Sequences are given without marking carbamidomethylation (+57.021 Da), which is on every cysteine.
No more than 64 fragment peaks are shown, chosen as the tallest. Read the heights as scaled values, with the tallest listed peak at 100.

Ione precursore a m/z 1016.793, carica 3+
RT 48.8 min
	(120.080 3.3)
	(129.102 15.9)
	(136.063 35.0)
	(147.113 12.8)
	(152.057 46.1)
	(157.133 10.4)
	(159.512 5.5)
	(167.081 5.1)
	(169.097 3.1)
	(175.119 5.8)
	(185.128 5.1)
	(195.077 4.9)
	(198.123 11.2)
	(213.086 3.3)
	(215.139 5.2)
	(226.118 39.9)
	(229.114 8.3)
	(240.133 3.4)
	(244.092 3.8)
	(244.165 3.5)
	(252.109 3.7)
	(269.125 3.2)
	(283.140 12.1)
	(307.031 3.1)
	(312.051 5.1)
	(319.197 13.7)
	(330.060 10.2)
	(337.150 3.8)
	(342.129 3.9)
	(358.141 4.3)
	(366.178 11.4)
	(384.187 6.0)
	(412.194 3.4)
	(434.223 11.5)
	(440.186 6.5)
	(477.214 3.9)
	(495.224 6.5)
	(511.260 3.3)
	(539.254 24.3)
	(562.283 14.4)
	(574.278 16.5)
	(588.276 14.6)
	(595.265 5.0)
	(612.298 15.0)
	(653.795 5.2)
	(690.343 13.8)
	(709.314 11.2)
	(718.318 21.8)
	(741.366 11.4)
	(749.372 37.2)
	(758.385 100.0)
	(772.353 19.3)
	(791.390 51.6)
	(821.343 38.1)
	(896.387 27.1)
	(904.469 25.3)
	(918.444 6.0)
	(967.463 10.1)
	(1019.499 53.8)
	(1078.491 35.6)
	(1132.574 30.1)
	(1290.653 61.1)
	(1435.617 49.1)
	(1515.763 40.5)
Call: TSNHVGNGEIS(+79.97)PMEPQGTLDITQQDTAK, 0.99
Elemental formula: C122H199N36O51PS
Matched intensity: 71%
Cleavages seen: 14 of 27
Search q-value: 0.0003
Protein match: AT-rich interactive domain-containing protein 2 (ARID2, Q68CP9)
Position in protein: 1381-1408
Protein's organism: Homo sapiens
Neutral mass: 3047.357 Da
Order not fixed by the main ion series: T1-H4, G6-E9, I10-E14, P15-Q16, G17-T18, T26-A27
Fragment ions: 129.10 y1-H2O; 147.11 y1; 198.12 int. PQ-CO; 215.14 int. TL; 226.12 int. PQ; 244.09 int. QD; 252.11 int. NH; 283.14 int. PQG; 319.20 y3; 358.14 int. PME; 384.19 int. PQGT; 412.19 a4; 434.22 y4; 440.19 b4; 511.26 a5; 539.25 b5; 562.28 y5; 588.28 b12-H3PO4²⁺; 612.30 int. PQGTLD; 653.80 b13-H3PO4²⁺; 690.34 y6; 718.32 b14-H3PO4²⁺; 749.37 y14-H2O²⁺; 758.39 y14²⁺; 791.39 y7; 896.39 b9; 904.47 y8; 1019.50 y9; 1078.49 b11-H3PO4; 1132.57 y10; 1290.65 y12; 1435.62 b14-H3PO4; 1515.76 y14

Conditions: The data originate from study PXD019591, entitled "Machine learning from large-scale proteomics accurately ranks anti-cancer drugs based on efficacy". The sample derives from Homo sapiens. Experimental condition: material: cancer cell line. The proteins had been digested by trypsin. What were the spectra measured on? Q Exactive Plus.